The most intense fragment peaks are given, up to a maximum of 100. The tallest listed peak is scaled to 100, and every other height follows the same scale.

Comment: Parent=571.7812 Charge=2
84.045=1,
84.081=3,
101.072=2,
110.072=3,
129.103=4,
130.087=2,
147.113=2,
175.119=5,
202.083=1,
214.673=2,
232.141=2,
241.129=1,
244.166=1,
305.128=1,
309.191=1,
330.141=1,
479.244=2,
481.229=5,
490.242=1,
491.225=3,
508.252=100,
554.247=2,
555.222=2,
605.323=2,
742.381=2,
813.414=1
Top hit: SNQAHTLSER
Certainty: 0.90
Not ruled out: none in contention
Theoretical neutral mass: 1141.5476 Da | Mass error: +0.2 ppm | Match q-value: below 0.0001 | Taxon: Mus musculus
Peak labels:
175.119,y1+
605.323,y5+
742.381,y6+
813.414,y7+
202.083,b2+
330.141,b3+
84.045,Imm-E-H2O
101.072,Imm-Q
110.072,Imm-H

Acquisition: The material is from Mus musculus. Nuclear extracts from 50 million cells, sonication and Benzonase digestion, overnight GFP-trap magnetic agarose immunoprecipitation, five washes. Sample conditions: material: nuclear extract; extract: GFP-trap immunoprecipitate. Peptides were produced with trypsin as the protease. Fragmentation was carried out by HCD, with Q Exactive HF-X as the instrument.